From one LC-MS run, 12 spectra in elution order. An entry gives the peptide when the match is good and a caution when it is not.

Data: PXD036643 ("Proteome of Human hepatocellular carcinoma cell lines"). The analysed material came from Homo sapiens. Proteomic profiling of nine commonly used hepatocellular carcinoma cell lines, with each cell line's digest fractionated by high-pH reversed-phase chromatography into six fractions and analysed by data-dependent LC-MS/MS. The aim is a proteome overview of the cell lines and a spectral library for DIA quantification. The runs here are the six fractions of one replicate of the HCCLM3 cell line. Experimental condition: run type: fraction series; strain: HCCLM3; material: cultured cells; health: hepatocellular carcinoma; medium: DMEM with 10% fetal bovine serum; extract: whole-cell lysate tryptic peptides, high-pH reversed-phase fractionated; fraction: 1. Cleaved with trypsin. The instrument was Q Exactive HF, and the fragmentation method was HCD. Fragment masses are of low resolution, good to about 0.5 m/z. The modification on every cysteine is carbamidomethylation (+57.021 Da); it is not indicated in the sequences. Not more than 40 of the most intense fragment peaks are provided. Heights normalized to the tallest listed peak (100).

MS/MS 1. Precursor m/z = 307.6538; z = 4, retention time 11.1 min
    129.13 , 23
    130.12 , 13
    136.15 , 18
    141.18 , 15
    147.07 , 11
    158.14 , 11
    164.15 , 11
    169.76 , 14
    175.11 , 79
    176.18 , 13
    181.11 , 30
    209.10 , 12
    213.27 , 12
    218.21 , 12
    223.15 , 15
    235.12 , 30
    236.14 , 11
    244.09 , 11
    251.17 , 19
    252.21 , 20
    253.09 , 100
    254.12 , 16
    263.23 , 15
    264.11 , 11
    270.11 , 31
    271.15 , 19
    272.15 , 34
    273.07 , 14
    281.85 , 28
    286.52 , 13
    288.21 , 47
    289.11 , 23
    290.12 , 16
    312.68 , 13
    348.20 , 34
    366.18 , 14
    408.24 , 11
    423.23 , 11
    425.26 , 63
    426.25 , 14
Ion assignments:
mz,ion
158.14,y1-NH3
175.11,y1
235.12,b2-H2O
253.09,b2
270.11,y2-H2O
288.21,y2
348.20,b3-H2O
366.18,b3
408.24,y3-NH3
423.23,b4
425.26,y3
426.25,y3 13C
Peptide: HDLGENHHLR
ID confidence: confident
Theoretical neutral mass: 1226.5905 Da | Cleavages seen: 6 of 9 | Specificity: one end was not made by the enzyme

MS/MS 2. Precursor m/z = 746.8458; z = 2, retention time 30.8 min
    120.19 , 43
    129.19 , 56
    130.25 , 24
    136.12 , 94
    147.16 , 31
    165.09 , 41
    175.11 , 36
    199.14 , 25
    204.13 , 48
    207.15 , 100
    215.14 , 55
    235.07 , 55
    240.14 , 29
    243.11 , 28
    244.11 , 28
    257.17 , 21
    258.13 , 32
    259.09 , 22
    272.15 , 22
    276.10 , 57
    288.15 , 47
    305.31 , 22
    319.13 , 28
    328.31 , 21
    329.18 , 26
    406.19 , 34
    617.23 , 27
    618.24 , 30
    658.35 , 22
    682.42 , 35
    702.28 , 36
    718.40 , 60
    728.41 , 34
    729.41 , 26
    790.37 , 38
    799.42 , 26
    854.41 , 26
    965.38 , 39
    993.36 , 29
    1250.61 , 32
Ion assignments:
mz,ion
129.19,y1-H2O
147.16,y1
215.14,a2
243.11,b2
257.17,y2-H2O
682.42,y13++
993.36,b10
1250.61,y12
Peptide: ELAGGLEDGEPQQK with a sodium ion in place of a proton (+21.982 Da); the site is not settled
ID confidence: tentative
Alternatives: QNWSRPFNGSDGK - doubtful
The fragments do not clearly separate these candidates.

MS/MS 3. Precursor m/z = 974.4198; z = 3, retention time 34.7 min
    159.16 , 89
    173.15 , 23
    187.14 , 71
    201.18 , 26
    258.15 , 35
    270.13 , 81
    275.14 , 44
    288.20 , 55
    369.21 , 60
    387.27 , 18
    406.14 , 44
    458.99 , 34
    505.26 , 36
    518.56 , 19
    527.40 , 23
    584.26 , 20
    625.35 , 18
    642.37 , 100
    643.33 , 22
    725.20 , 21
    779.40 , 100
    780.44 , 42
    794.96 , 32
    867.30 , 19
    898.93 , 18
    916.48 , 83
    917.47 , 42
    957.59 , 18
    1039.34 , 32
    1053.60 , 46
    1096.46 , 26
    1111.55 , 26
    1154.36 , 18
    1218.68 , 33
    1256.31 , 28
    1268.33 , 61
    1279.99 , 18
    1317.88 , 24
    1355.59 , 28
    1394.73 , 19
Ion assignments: no assignments
Peptide: no confident match

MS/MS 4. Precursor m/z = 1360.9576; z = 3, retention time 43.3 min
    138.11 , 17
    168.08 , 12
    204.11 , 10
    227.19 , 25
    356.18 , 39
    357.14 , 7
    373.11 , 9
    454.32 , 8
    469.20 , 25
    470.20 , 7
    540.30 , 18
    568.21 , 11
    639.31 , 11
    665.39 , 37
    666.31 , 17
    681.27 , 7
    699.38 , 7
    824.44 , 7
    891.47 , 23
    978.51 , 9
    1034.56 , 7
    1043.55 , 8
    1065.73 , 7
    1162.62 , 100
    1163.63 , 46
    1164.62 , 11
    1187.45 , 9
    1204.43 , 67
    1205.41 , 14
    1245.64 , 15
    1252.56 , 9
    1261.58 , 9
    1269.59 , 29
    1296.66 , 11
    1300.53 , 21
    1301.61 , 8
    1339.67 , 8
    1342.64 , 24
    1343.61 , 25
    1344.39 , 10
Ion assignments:
mz,ion
454.32,y4-NH3
568.21,b5-H2O or y5
665.39,y6
666.31,y6 13C
681.27,b6-H2O
699.38,b6
824.44,y23+++
891.47,y8
978.51,y9
1162.62,y11
1163.63,y11 13C
1252.56,b13-NH3
1261.58,y12
1269.59,b13
Peptide: TEPEELAVSQGGAAPATEESSSSSEEEEVPSSPEPPRPAK at M+1
ID confidence: fairly confident
Theoretical neutral mass: 4078.8615 Da | Cleavages seen: 8 of 39

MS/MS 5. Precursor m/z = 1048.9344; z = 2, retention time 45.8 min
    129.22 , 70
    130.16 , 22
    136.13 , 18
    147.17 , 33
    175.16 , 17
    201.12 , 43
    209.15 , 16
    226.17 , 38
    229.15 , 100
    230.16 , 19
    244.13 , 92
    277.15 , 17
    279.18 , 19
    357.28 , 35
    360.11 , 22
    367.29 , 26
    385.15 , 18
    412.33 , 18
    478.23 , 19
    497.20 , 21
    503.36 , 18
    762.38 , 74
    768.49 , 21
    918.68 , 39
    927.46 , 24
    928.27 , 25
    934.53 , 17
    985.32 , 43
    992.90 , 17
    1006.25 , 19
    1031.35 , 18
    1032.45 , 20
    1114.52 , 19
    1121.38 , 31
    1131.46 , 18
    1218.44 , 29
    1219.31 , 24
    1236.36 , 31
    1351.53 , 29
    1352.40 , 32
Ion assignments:
mz,ion
129.22,y1-H2O
136.13,Imm-Y
147.17,y1
201.12,a2
226.17,y2-H2O
229.15,b2
244.13,y2
357.28,y3
360.11,b3
927.46,b16++
1006.25,b9
1121.38,b10
1218.44,b11-H2O
1219.31,b11-H2O 13C
1236.36,b11
1351.53,b12
Peptide: VEMYSGSDDDDDFNKLPK, carrying a sodium ion in place of a proton (+21.982 Da) at an undetermined site
ID confidence: fairly confident

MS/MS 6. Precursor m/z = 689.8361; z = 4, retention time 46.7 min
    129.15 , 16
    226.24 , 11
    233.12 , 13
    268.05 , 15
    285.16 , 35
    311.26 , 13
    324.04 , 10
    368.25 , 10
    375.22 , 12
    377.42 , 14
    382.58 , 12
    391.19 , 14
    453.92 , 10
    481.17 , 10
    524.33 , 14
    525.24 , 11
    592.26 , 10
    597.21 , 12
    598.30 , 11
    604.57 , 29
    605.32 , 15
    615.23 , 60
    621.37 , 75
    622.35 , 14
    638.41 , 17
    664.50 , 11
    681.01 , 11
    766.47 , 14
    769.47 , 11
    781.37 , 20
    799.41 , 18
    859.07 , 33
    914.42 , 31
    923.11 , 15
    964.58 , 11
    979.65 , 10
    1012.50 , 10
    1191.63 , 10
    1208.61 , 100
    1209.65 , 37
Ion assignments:
mz,ion
621.37,y5
622.35,y5 13C
781.37,b8-H2O
799.41,b8
923.11,b18++
Peptide: EALSIIGDINTTTVSTPMPPPVDDSW
ID confidence: tentative
Alternatives: SSGSLDSSKVYIVSHSSGQQVPGSM[+15.9949]SK at M+1 - doubtful
The fragments do not clearly separate these candidates.

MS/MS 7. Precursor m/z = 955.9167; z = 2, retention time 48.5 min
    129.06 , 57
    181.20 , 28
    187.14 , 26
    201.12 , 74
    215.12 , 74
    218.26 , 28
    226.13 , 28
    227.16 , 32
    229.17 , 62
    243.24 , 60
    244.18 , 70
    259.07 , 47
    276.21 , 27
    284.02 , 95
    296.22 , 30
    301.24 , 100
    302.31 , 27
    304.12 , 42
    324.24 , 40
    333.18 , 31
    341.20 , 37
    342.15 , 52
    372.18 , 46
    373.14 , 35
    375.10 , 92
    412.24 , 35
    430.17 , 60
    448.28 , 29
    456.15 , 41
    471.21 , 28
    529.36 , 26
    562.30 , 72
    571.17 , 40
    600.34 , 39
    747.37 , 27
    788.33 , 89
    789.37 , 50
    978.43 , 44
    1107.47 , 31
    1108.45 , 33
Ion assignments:
mz,ion
129.06,y1-H2O
201.12,a2
218.26,y2
229.17,b2
324.24,b3-H2O
333.18,y3
342.15,b3
448.28,y4
471.21,b4
562.30,y5
600.34,b5
788.33,y7
789.37,y7 13C
Peptide: EVLEEISCYPENN[+0.9840]DAK
ID confidence: fairly confident
Alternatives: EVLEEISCYPEN[+0.9840]NDAK - doubtful
Too few site-determining ions to place the modification firmly.
Theoretical neutral mass: 1909.8251 Da | Cleavages seen: 9 of 15

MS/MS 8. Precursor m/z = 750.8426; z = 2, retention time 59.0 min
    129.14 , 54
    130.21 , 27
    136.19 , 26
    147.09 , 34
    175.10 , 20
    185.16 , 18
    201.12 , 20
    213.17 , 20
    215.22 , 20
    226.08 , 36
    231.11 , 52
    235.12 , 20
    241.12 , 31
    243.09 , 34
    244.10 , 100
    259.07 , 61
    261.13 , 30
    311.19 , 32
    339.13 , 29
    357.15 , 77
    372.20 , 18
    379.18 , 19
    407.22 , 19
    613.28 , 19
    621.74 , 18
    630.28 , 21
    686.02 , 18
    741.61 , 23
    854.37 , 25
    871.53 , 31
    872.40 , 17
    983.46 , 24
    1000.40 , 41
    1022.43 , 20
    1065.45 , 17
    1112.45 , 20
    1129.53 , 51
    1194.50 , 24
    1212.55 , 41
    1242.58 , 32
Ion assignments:
mz,ion
129.14,y1-H2O
147.09,y1
231.11,a2
241.12,b2-H2O
243.09,y2-H2O
244.10,y2-NH3
259.07,b2
261.13,y2
372.20,b3
613.28,y5-NH3 or b5-NH3
621.74,y10++
630.28,b5 or y5
741.61,precursor-H2O++
854.37,b7-NH3 or y7-NH3
871.53,y7
872.40,y7 13C
983.46,y8-NH3
1000.40,y8
1022.43,b8
1065.45,a9
1112.45,y9-NH3
1129.53,y9
1242.58,y10
Peptide: EELEELQEAFNK and a sodium ion in place of a proton (+21.982 Da), position not fixed by the fragments
ID confidence: fairly confident

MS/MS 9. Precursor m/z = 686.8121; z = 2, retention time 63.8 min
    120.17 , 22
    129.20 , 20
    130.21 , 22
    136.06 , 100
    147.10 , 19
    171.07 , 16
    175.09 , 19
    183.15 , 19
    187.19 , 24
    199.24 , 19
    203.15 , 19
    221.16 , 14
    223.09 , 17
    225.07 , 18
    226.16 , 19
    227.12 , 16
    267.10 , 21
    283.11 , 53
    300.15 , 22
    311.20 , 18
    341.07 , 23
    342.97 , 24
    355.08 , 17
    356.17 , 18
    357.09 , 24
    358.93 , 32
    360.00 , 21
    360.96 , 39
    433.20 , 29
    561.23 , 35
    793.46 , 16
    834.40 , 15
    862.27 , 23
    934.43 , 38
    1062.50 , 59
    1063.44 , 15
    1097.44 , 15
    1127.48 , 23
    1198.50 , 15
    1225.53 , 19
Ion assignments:
mz,ion
129.20,y1-H2O
130.21,y1-NH3
136.06,Imm-Y
147.10,y1
283.11,a2
311.20,b2
834.40,b6
862.27,y7
1062.50,y9
1063.44,y9 13C
1127.48,a9
1198.50,a10
1225.53,y10
Peptide: FYSLWDTGYAK + a sodium ion in place of a proton (+21.982 Da) (site open)
ID confidence: fairly confident

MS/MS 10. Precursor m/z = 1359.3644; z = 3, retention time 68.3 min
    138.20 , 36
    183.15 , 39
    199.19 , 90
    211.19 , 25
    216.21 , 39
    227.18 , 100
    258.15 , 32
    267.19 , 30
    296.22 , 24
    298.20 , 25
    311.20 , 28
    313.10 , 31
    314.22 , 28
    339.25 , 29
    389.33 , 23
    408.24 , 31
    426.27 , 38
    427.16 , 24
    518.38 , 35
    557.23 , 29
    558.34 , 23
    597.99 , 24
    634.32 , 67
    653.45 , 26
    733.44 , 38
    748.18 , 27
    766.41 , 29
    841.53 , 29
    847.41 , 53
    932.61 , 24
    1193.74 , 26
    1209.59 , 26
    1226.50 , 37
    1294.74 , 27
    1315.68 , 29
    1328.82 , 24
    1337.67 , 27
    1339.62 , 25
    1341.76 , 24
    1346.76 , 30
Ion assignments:
mz,ion
199.19,a2
227.18,b2
258.15,y2-H2O
296.22,b3-H2O
389.33,y3
518.38,y4
634.32,b6-H2O
733.44,y6
847.41,y7
1209.59,y10-NH3
1226.50,y10
1294.74,y21++
1315.68,y34-H2O+++ or y34-NH3+++
1339.62,y11
Peptide: LLSQPISQHGQLANFLQAHEHLSWLHEINSQELEK at M+1
ID confidence: leaning
Alternatives: LLSQ[+0.9840]PISQHGQLANFLQAHEHLSWLHEINSQELEK - doubtful
The extra dalton could be deamidation or an isotope peak.

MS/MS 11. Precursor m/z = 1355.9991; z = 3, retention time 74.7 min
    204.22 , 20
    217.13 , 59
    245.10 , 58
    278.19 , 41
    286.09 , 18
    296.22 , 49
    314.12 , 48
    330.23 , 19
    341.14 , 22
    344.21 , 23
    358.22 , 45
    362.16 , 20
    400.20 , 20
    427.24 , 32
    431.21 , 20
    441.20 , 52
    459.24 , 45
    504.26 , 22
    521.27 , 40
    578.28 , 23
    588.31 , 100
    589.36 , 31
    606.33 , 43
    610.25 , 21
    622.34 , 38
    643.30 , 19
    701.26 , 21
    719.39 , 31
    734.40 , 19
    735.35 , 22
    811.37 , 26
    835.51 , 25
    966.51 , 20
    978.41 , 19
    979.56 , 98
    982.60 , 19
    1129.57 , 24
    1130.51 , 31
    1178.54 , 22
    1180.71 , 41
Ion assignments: no assignments
Peptide: unassigned

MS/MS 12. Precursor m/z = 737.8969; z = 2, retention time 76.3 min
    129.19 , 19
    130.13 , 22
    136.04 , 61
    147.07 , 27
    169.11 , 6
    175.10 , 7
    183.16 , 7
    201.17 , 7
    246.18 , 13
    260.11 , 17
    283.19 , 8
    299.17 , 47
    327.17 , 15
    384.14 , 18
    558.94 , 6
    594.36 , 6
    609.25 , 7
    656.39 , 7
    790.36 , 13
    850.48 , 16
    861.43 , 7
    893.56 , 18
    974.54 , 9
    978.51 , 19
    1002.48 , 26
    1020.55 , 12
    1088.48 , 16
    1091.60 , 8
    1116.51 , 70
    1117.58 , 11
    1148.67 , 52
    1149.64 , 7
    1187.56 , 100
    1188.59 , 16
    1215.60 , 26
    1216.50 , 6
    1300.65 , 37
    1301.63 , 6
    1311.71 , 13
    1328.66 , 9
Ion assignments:
mz,ion
129.19,y1-H2O
130.13,y1-NH3
147.07,y1
260.11,y2
299.17,a2
327.17,b2
384.14,b3
656.39,y11++
850.48,y7
974.54,a8
978.51,y8
1002.48,b8
1088.48,a9
1091.60,y9
1116.51,b9
1117.58,b9 13C
1148.67,y10
1149.64,y10 13C
1187.56,a10
1215.60,b10
1216.50,b10 13C
1300.65,a11
1311.71,y11
1328.66,b11
Peptide: YYGLQILENVIK and a sodium ion in place of a proton (+21.982 Da), position not fixed by the fragments
ID confidence: fairly confident